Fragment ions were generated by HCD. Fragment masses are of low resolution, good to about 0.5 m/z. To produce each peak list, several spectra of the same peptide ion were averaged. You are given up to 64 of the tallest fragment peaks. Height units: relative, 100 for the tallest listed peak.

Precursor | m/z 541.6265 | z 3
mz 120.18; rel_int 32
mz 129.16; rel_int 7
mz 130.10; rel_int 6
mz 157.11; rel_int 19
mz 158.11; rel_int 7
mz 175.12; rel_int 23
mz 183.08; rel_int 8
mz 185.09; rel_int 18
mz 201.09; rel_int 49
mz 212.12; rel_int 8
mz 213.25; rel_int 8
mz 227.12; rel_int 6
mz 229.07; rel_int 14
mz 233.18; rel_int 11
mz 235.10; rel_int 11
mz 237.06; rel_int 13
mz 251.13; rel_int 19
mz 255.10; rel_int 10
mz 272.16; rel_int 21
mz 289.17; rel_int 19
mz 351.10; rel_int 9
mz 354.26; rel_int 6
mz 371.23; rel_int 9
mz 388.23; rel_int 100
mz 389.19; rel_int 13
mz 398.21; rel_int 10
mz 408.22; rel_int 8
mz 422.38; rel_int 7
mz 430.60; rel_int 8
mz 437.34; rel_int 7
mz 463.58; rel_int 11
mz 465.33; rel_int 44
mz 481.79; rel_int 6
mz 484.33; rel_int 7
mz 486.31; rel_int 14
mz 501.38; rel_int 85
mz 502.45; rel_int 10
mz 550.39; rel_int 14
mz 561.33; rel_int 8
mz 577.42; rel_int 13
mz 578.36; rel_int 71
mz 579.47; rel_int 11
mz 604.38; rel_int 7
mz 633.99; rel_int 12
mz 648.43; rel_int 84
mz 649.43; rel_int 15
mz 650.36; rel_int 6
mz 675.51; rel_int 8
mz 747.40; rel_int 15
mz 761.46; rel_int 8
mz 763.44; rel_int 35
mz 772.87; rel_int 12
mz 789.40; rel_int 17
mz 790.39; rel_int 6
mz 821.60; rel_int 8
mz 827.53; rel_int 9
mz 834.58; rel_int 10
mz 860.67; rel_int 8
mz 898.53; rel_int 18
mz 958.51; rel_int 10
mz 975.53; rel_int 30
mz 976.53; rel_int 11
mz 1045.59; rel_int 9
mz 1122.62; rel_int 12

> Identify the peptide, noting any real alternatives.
{"DLVHLPNADFLVNR": "99%"}

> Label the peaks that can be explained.
y3 at 388.23; y4 at 501.38; y5 at 648.43; b5 at 578.36; a2 at 201.09; b4 at 465.33; y6 at 763.44; F immonium at 120.18; b9 at 975.53; y1 at 175.12; y2-NH3 at 272.16; y1-H2O at 157.11; y2 at 289.17; b7 at 789.40; y5 iso1 at 649.43; a5 at 550.39; b2 at 229.07; y3 iso1 at 389.19; b10 at 1122.62; b4^2 at 233.18; b9 iso1 at 976.53; b5 iso1 at 579.47; y7 at 834.58; y4 iso1 at 502.45; b9-NH3 at 958.51; y3-NH3 at 371.23; y9 at 1045.59; b8 at 860.67; b6 at 675.51; a4 at 437.34; y4-NH3 at 484.33; b7 iso1 at 790.39

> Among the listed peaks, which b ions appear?
b2, b4, b5, b6, b7, b8, b9 and b10.